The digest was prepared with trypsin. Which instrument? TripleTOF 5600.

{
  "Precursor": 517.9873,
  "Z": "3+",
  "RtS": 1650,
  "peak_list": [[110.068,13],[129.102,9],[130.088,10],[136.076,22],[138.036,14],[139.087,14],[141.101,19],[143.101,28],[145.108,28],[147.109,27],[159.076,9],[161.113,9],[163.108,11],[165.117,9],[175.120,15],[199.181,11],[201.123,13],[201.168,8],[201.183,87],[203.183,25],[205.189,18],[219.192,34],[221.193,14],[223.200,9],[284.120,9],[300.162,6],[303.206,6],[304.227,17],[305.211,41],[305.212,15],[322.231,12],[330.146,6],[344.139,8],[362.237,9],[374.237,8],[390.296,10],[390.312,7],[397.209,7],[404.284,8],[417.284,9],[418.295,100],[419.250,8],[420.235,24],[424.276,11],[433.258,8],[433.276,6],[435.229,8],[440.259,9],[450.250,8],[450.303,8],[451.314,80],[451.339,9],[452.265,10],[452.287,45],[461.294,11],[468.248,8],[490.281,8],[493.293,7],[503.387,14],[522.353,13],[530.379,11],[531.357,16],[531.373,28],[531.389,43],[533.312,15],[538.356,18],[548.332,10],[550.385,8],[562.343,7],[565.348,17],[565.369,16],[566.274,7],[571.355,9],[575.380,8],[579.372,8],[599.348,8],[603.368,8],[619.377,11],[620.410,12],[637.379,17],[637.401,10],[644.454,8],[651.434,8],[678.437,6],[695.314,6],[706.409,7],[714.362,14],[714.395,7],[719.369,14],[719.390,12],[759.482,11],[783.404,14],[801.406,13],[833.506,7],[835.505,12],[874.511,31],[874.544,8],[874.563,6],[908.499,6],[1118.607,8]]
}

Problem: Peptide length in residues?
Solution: Its length is 8 residues.

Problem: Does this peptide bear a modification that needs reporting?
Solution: Yes, it bears an iTRAQ 8-plex tag on the N-terminus and an iTRAQ 8-plex tag on K8.

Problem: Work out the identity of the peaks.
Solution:
m/z 451.314: y1 +K(itraq8)
m/z 565.369: y2 +N
m/z 678.437: y3 +L
m/z 908.499: y5 +DD
m/z 418.295: b1 +(itraq8)-L
m/z 531.373: b2 +L
m/z 644.454: b3 +L
m/z 759.482: b4 +D
m/z 874.511: b5 +D
m/z 548.332: y2-NH3
m/z 390.296: a1
m/z 503.387: a2
m/z 305.211: cleaved tag

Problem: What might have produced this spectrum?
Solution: (itraq8)-LLLDDLNK(itraq8) (99%)

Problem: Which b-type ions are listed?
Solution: b1, b2, b3, b4 and b5.

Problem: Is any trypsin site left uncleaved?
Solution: None.